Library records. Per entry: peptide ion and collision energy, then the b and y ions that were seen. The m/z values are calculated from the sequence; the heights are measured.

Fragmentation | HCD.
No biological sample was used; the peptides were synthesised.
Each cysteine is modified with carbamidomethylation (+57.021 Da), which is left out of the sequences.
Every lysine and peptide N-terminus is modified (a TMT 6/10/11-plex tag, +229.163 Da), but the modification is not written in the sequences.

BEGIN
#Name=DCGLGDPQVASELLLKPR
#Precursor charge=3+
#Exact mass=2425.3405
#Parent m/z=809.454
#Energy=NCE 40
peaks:
175.119 6 (y1)
272.172 13 (y2)
345.197 13 (b1)
371.760 1 (y4++)
428.303 1 (y5++)
484.845 4 (y6++)
505.228 7 (b2)
562.249 26 (b3)
592.882 2 (y8++)
628.400 3 (y9++)
629.430 6 (y3)
675.333 14 (b4)
677.935 2 (y10++)
732.355 12 (b5)
742.514 9 (y4)
790.490 6 (y12++)
847.382 100 (b6)
855.598 9 (y5)
944.435 3 (b7)
968.682 8 (y6)
1072.493 10 (b8)
1097.724 4 (y7)
1184.756 11 (y8)
1255.794 14 (y9)
1354.862 6 (y10)
1482.921 1 (y11)
1579.973 3 (y12)
END

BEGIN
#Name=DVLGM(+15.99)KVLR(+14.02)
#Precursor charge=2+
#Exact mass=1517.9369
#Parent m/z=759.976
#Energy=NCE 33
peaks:
189.135 88 (y1)
302.219 8 (y2)
345.197 65 (b1)
379.776 5 (y4++)
401.287 6 (y3)
444.266 43 (b2)
481.805 7 (y6++)
538.347 5 (y7++)
557.350 41 (b3)
587.881 100 (y8++)
609.370 10 (b7++)
614.371 13 (b4)
665.912 15 (b8++)
758.545 10 (y4)
962.602 11 (y6)
1075.686 11 (y7)
1174.754 10 (y8)
1217.733 4 (b7)
1330.817 19 (b8)
END

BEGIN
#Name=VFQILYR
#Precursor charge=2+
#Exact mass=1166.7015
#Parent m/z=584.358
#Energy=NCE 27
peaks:
175.119 100 (y1)
329.239 62 (b1)
338.182 6 (y2)
451.266 8 (y3)
476.307 14 (b2)
604.366 32 (b3)
692.409 11 (y5)
717.450 61 (b4)
830.534 69 (b5)
839.477 59 (y6)
993.597 38 (b6)
END

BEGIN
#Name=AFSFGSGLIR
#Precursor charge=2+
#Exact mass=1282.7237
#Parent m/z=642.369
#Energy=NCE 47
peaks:
175.119 100 (y1)
288.203 9 (y2)
301.207 60 (b1)
401.287 3 (y3)
448.276 29 (b2)
458.309 6 (y4)
535.308 34 (b3)
545.341 3 (y5)
602.362 6 (y6)
682.376 8 (b4)
739.398 13 (b5)
749.430 5 (y7)
826.430 13 (b6)
836.462 6 (y8)
883.451 22 (b7)
983.531 4 (y9)
996.535 2 (b8)
END

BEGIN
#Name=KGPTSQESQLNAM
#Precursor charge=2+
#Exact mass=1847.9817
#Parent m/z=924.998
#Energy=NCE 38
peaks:
150.058 7 (y1)
221.095 9 (y2)
335.138 4 (y3)
448.222 4 (y4)
529.324 37 (b6++)
587.428 46 (b1)
593.845 93 (b7++)
637.361 87 (b8++)
644.450 14 (b2)
701.391 100 (b9++)
757.933 18 (b10++)
814.954 20 (b11++)
850.473 4 (b12++)
929.582 6 (b5)
1057.641 10 (b6)
1186.683 13 (b7)
1273.715 9 (b8)
1401.774 6 (b9)
END

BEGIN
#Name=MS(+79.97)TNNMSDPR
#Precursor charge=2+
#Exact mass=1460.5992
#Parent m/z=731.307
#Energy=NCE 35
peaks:
175.119 11 (y1)
272.172 100 (y2)
361.211 4 (b1)
1190.442 6 (b8)
END

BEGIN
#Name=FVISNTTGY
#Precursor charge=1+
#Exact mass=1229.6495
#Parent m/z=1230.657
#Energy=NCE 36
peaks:
182.081 1 (y1)
239.103 1 (y2)
377.239 100 (b1)
476.307 98 (b2)
589.391 42 (b3)
676.423 22 (b4)
790.466 16 (b5)
891.514 7 (b6)
992.561 2 (b7)
1049.583 1 (b8)
END

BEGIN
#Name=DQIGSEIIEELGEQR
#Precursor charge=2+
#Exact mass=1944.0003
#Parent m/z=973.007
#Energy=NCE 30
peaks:
175.119 1 (y1)
303.178 3 (y2)
345.197 3 (b1)
473.256 2 (b2)
586.340 2 (b3)
602.326 2 (y5)
731.368 1 (y6)
859.436 1 (b6)
972.520 7 (b7)
973.495 100 (y8)
1359.675 2 (y12)
END